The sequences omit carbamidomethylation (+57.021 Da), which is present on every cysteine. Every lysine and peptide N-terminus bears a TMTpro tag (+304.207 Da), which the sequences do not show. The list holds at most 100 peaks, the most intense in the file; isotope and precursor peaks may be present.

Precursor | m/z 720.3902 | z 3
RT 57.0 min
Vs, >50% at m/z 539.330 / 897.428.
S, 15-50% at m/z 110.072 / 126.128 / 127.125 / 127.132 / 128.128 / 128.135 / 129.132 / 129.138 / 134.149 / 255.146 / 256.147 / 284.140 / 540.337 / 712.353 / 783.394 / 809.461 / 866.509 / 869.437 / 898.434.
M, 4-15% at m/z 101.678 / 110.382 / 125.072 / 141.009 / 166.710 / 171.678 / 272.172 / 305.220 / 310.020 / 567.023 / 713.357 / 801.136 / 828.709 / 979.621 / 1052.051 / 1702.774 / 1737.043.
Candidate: YEDANPWLLVDPVAPR (confidence 0.90)
Molecular formula: C94[13C]7H152N22[15N]2O28 | Calculated monoisotopic mass: 2158.1383 Da | Error: +4.8 ppm | Share of listed intensity explained: 77% | Bonds covered: 6 of 15 | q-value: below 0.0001 | From protein: Multiple inositol polyphosphate phosphatase 1 (Minpp1, Q9Z2L6) | Residues: 53-68 | Organism: Mus musculus
Peak identities: y2 = 272.17; y5 = 539.33; y8 = 866.51; b3 = 712.35; b4 = 783.39; b5 = 897.43; y2-NH3 = 255.15; a5 = 869.44; internal PW-CO = 256.15; internal PW = 284.14; reporter ion = 126.13; reporter ion = 127.13; reporter ion = 127.13; reporter ion = 128.13; reporter ion = 128.14; reporter ion = 129.13; reporter ion = 129.14; reporter ion = 134.15; y5 13C = 540.34; b3 13C = 713.36; b5 13C = 898.43

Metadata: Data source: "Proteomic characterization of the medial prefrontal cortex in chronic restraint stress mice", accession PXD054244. Derived from Mus musculus. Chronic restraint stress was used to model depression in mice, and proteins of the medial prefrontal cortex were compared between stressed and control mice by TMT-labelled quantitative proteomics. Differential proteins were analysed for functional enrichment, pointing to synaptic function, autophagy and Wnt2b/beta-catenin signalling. Conditions of this sample: material: medial prefrontal cortex. Proteins were subjected to digestion with trypsin. The instrument used was Orbitrap Fusion Lumos.